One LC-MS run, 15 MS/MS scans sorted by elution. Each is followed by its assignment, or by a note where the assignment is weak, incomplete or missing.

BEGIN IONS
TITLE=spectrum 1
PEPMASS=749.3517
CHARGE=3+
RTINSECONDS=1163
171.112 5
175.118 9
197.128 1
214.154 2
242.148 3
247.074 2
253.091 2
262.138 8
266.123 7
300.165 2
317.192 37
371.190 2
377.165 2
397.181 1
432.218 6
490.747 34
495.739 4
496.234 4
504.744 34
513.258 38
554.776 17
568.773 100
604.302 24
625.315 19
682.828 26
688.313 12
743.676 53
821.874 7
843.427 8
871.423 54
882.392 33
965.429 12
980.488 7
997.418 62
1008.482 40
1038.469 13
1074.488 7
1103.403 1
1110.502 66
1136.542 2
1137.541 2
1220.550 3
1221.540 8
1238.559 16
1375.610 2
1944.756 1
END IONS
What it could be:
1) VAAERESQHQLDDYTADAAR, 0.99
Calculated monoisotopic mass: 2245.0360 Da; Bonds covered: 12 of 19; Neutral mass: 2245.033 Da
Assignments: y1 = 175.118; y3 = 317.192; y4 = 432.218; y6 = 604.302; y8 = 882.392; y9 = 997.418; y10 = 1110.502; y11 = 1238.559; y12 = 1375.610; y12++ = 688.313; y18++ = 1038.469; b2 = 171.112; b3 = 242.148; b4 = 371.190; b8 = 871.423; b9 = 1008.482; b9++ = 504.744; b10 = 1136.542; b10++ = 568.773; b11++ = 625.315; b12++ = 682.828; b14++ = 821.874; b17++ = 965.429; y3-NH3 = 300.165; y11-H2O = 1220.550; y11-NH3 = 1221.540; b9-H2O++ = 495.739; b9-NH3++ = 496.234; a3 = 214.154; a8 = 843.427; a9 = 980.488; precursor-NH3+++ = 743.676; int(QH) = 266.123; b10 13C = 1137.541

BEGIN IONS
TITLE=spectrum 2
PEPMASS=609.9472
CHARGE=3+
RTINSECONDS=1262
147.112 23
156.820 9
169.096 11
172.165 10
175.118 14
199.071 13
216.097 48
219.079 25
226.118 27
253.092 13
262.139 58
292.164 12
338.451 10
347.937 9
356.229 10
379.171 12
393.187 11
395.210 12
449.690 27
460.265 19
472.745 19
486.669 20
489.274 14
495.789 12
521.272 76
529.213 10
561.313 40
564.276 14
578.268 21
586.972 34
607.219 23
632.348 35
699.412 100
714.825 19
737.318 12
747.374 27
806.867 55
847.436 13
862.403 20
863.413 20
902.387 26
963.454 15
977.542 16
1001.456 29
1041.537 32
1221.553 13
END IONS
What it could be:
1) TNPSHAEGATDDATWVR, 0.99
Calculated monoisotopic mass: 1826.8184 Da; Bonds covered: 10 of 16; Protein: Long-chain-fatty-acid--AMP ligase FadD32 (fadD32, A0R618); Residues: 450-466; Neutral mass: 1826.820 Da
Assignments: y1 = 175.118; y3 = 460.265; y4 = 561.313; y5 = 632.348; y6 = 747.374; y7 = 862.403; y8 = 963.454; y13++ = 714.825; y15++ = 806.867; b2 = 216.097; b7 = 737.318; b2-NH3 = 199.071; int(PSHA) = 393.187; y7 13C = 863.413

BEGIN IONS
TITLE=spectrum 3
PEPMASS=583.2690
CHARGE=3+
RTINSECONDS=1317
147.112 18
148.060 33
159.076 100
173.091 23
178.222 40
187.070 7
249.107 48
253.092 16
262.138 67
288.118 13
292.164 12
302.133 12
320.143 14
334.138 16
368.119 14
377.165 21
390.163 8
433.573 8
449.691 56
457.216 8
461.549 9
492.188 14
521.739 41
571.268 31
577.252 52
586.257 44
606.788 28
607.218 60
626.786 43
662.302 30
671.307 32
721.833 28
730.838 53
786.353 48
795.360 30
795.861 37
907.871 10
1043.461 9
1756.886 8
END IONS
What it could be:
1) SAEGFVDDRGGHTVATE, 0.90
Calculated monoisotopic mass: 1746.7809 Da; Bonds covered: 5 of 16; Protein: Signal transduction histidine-protein kinase/phosphatase MprB (mprB, A0R3I7); Residues: 476-492; Neutral mass: 1746.785 Da
Assignments: y1 = 148.060; y2 = 249.107; y3 = 320.143; y14++ = 730.838; y15++ = 795.360; b2 = 159.076; b3 = 288.118; y3-H2O = 302.133; y14-H2O++ = 721.833; y15-H2O++ = 786.353; int(EGF) = 334.138; y15++ 13C = 795.861

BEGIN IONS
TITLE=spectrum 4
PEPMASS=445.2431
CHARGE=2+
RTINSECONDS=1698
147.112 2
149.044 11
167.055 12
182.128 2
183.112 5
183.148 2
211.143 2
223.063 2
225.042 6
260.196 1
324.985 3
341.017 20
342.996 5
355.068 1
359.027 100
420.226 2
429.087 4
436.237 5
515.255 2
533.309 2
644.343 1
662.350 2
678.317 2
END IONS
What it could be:
1) QVELC(+57.02)LK, 0.90
Calculated monoisotopic mass: 888.4739 Da; Bonds covered: 5 of 6; Protein: Propane 2-monooxygenase, hydroxylase component small subunit (mimC, I7FA35); Residues: 114-120; Neutral mass: 888.472 Da
Assignments: y1 = 147.112; y2 = 260.196; y3 = 420.226; y4 = 533.309; y5 = 662.350; y5-H2O = 644.343; precursor-H2O++ = 436.237

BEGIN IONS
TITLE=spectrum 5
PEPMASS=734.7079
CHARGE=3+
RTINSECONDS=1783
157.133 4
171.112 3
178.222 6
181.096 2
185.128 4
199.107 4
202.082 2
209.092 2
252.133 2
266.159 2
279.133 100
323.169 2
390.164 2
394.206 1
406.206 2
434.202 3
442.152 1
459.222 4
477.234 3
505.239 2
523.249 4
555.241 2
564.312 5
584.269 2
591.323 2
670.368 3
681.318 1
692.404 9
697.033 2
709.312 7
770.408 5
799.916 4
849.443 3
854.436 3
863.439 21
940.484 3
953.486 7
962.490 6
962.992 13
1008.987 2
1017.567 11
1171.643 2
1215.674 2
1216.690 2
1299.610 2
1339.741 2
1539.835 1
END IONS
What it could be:
1) AIIEHKPVEPGPAAEGEPTPY, 0.90
Calculated monoisotopic mass: 2201.1004 Da; Bonds covered: 9 of 20; Protein: Heme exporter protein D (MSMEG_4636, A0R161); Residues: 52-72; Neutral mass: 2201.102 Da
Assignments: y2 = 279.133; y4 = 477.234; b2 = 185.128; b5 = 564.312; b6 = 692.404; b9 = 1017.567; b11 = 1171.643; b13 = 1339.741; b13++ = 670.368; b15++ = 770.408; b17++ = 863.439; b19++ = 962.490; y4-H2O = 459.222; b17-H2O++ = 854.436; b19-H2O++ = 953.486; a2 = 157.133; int(PT-CO) = 171.112; int(PT-H2O) = 181.096; int(PT) = 199.107; int(PGP) = 252.133; int(HK) = 266.159; int(PGPA) = 323.169; int(PGPAA) = 394.206; int(PGPAAE) = 523.249; int(PAAEGE) = 555.241; b19++ 13C = 962.992

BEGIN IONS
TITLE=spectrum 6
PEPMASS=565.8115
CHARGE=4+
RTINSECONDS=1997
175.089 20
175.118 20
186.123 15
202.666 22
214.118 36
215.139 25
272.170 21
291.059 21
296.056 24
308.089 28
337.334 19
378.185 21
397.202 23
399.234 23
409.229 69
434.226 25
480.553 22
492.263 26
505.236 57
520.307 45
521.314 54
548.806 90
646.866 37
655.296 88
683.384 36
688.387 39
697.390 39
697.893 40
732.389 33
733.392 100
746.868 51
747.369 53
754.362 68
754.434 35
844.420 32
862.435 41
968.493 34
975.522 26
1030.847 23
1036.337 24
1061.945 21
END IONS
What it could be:
1) RIEQGVGKDIPVTLVMDHPR, 0.99
Calculated monoisotopic mass: 2259.2158 Da; Bonds covered: 11 of 19; Protein: Polyketide synthase (pks, Q3L885); Residues: 1508-1527; Neutral mass: 2259.217 Da
Assignments: y1 = 175.118; y2 = 272.170; y3 = 409.229; y5 = 655.296; y6 = 754.362; y7++ = 434.226; y8 = 968.493; b3 = 399.234; b6 = 683.384; b9++ = 492.263; b10++ = 548.806; b12++ = 646.866; b13++ = 697.390; b13-H2O++ = 688.387; int(GK) = 186.123; int(GVG) = 214.118; int(TL) = 215.139; b13++ 13C = 697.893

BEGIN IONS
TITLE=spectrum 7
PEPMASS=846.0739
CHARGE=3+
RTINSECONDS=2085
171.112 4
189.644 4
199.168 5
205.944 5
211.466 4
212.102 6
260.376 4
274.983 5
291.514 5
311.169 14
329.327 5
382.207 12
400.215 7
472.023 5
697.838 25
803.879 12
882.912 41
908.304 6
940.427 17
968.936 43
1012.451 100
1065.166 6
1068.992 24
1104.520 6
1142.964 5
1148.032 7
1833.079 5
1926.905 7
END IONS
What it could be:
1) AVASAISGDASPDVFNAASDRSNSAR, 0.90
Calculated monoisotopic mass: 2535.1950 Da; Bonds covered: 10 of 25; Neutral mass: 2535.200 Da
Assignments: y13++ = 697.838; y15++ = 803.879; y17++ = 882.912; y18++ = 940.427; y19++ = 968.936; y20++ = 1012.451; y21++ = 1068.992; y22++ = 1104.520; y23++ = 1148.032; b2 = 171.112; b5 = 400.215; b4-H2O = 311.169; b5-H2O = 382.207

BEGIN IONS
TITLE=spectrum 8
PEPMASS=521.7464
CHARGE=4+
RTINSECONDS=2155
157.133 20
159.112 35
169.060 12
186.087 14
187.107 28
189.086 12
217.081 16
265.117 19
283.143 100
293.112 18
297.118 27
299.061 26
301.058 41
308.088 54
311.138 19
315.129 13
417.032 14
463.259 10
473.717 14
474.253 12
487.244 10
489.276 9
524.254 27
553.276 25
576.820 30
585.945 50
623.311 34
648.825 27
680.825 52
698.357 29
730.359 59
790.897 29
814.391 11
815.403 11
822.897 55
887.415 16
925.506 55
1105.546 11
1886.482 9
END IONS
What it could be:
1) FYEGQVDDARHTMM(+15.99)LVR, 0.50
2) FYEGQVDDARHTM(+15.99)MLVR, 0.40
Localization is not certain.
Neutral mass: 2082.956 Da
Assignments for the leading candidate: y10++ = 623.311; y11++ = 680.825; y12++ = 730.359; y12+++ = 487.244; y14++ = 822.897; y15++ = 887.415; b2 = 311.138; y11-CH4SO++ = 648.825; y12-CH4SO++ = 698.357; y14-CH4SO++ = 790.897; y14-NH3++ = 814.391; a2 = 283.143; int(EGQ-H2O) = 297.118; int(EGQ) = 315.129

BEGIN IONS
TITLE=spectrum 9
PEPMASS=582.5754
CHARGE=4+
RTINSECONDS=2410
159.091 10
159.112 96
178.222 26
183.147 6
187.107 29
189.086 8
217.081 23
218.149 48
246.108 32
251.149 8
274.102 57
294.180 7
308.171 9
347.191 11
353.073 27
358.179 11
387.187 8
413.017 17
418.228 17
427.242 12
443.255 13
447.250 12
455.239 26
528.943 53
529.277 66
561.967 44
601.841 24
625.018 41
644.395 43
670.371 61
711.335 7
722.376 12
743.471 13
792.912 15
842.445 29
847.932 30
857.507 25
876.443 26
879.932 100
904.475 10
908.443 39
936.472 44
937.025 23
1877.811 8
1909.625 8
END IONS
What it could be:
1) FGIHPVAGRLPGHMNVLLAEAK, 0.90
Calculated monoisotopic mass: 2326.2732 Da; Bonds covered: 9 of 21; Neutral mass: 2326.272 Da
Assignments: y2 = 218.149; y3 = 347.191; y4 = 418.228; y6 = 644.395; y8 = 857.507; y18++ = 937.025; y18+++ = 625.018; b4 = 455.239; b12++ = 601.841; b13++ = 670.371; b13+++ = 447.250; b15++ = 792.912; b15+++ = 528.943; b16++ = 842.445; b16+++ = 561.967; a4 = 427.242; int(GIH) = 308.171; b15+++ 13C = 529.277

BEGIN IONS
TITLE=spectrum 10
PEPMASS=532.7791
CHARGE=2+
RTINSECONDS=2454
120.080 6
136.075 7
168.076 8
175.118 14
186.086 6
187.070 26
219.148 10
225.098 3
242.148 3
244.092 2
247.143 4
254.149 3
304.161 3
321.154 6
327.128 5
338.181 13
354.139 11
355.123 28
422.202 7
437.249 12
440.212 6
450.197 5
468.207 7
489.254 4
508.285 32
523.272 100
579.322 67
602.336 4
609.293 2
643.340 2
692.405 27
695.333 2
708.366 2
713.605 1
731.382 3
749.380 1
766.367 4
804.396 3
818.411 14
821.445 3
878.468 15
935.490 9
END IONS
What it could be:
1) VFSEIWQR, 0.90
Calculated monoisotopic mass: 1063.5451 Da; Bonds covered: 5 of 7; Protein: Integral membrane protein (MSMEI_6485, I7GG15); Residues: 26-33; Neutral mass: 1063.544 Da
Assignments: y1 = 175.118; y3 = 489.254; y4 = 602.336; y5 = 731.382; y6 = 818.411; b2 = 247.143; a2 = 219.148; imm. F = 120.080

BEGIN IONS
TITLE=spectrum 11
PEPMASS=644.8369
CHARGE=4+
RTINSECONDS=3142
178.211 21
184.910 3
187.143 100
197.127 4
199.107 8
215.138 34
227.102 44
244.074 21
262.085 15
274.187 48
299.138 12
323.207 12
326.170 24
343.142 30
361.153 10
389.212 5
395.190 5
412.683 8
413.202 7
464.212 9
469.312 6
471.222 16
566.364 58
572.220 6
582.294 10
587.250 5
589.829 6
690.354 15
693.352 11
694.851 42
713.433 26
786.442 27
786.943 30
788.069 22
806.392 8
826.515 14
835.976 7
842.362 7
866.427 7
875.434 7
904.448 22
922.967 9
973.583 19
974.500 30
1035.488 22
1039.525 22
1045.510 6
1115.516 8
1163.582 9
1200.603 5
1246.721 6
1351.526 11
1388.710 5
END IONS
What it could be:
1) TLVGQPHLNLDPQKMWTLDDVR, 0.90
Calculated monoisotopic mass: 2575.3217 Da; Bonds covered: 8 of 21; Protein: Propane 2-monooxygenase, hydroxylase component large subunit (mimA, A0QTU8); Residues: 488-509; Neutral mass: 2575.318 Da
Assignments: y2 = 274.187; y3 = 389.212; y7 = 904.448; y8 = 1035.488; y9 = 1163.582; y9++ = 582.294; y11++ = 694.851; y17++ = 1039.525; y17+++ = 693.352; y20+++ = 788.069; b2 = 215.138; b2-H2O = 197.127; a2 = 187.143; int(LDP) = 326.170; int(PHLNLD) = 690.354

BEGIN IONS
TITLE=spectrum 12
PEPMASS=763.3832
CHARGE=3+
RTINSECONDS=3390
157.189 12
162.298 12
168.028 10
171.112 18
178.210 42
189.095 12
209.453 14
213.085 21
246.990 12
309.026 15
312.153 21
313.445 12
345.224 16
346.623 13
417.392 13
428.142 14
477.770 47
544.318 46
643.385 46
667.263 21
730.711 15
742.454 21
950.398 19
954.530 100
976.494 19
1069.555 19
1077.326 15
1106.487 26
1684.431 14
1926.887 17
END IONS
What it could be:
1) LGGEM(+15.99)FGGGQVGLDPDVVAQVAR, 0.90
Calculated monoisotopic mass: 2287.1267 Da; Bonds covered: 9 of 22; Protein: Uridylate kinase (pyrH, A0QVD9); Residues: 24-46; Neutral mass: 2287.128 Da
Assignments: y3 = 345.224; y5 = 544.318; y6 = 643.385; y7 = 742.454; y9 = 954.530; y9++ = 477.770; y10 = 1069.555; b2 = 171.112; b10 = 950.398; b12 = 1106.487; b20-NH3 = 1926.887; int(DP) = 213.085; int(PDV) = 312.153

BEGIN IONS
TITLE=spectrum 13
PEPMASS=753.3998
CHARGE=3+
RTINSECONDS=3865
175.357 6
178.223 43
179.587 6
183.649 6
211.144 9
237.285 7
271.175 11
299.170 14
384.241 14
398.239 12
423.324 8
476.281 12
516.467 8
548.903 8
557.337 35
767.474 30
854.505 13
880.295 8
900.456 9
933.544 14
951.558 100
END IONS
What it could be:
1) AGAVVFATSGMDSLPSPLPTALR, 0.90
Calculated monoisotopic mass: 2257.1777 Da; Bonds covered: 6 of 22; Protein: Diglucosylglycerate octanoyltransferase (octT, A0R109); Residues: 82-104; Neutral mass: 2257.178 Da
Assignments: y5 = 557.337; y7 = 767.474; y7++ = 384.241; y8 = 854.505; y9 = 951.558; y9++ = 476.281; b4 = 299.170; b5 = 398.239; y2-NH3 = 271.175; y9-H2O = 933.544; int(LP) = 211.144

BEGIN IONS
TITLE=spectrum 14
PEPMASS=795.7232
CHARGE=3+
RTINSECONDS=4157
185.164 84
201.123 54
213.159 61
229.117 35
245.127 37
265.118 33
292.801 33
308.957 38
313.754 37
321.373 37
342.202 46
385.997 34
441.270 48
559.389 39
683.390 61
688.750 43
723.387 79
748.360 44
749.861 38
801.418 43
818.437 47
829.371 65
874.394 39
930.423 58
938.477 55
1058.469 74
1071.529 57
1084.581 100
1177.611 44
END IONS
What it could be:
1) VLIDLEPFVGEDGATYEFENK, 0.90
Calculated monoisotopic mass: 2384.1424 Da; Bonds covered: 6 of 20; Protein: Elongation factor G (fusA, A4ZHU4); Residues: 515-535; Neutral mass: 2384.148 Da
Assignments: y6 = 829.371; y7 = 930.423; y9 = 1058.469; b2 = 213.159; b4 = 441.270; b6 = 683.390; a2 = 185.164; int(LID) = 342.202

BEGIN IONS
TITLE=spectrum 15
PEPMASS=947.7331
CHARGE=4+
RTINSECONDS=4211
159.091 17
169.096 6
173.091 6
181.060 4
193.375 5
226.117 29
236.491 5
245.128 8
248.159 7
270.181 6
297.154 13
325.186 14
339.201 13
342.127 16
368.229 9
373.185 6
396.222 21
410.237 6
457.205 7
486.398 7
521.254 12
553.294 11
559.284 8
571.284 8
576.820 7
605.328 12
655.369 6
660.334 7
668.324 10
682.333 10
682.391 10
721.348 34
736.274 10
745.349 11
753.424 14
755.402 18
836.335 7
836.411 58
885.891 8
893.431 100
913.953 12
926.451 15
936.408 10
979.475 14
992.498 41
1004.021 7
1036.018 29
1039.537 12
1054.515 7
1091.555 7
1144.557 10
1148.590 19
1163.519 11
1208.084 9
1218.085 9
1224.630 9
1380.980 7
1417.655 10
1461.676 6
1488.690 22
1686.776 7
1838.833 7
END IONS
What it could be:
1) AFDTEGDPQKATGVAPQIVDEPFIIGVVGPAFSGETK, 0.90
Calculated monoisotopic mass: 3786.8992 Da; Bonds covered: 11 of 36; Neutral mass: 3786.903 Da
Assignments: y2 = 248.159; y5 = 521.254; y6 = 668.324; y8 = 836.411; y9 = 893.431; y10 = 992.498; y12 = 1148.590; b7 = 736.274; b14 = 1417.655; b15 = 1488.690; b18++ = 913.953; y7-H2O = 721.348; int(AP) = 169.096; int(AT) = 173.091; int(PQ) = 226.117; int(PF) = 245.128; int(IGV) = 270.181; int(APQ) = 297.154; int(GVAP) = 325.186; int(PQI) = 339.201; int(DEP) = 342.127; int(GPAF) = 373.185; int(VAPQ) = 396.222; int(APQI) = 410.237; int(PQIVD) = 553.294; int(PQIVDE) = 682.333

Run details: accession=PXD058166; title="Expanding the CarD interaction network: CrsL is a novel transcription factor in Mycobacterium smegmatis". The origin of the sample is Mycolicibacterium smegmatis. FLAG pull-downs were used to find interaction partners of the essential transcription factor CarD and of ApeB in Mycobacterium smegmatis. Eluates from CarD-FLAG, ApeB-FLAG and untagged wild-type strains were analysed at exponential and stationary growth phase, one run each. enzyme=trypsin. Instrument: Orbitrap Fusion Lumos; fragmentation: HCD.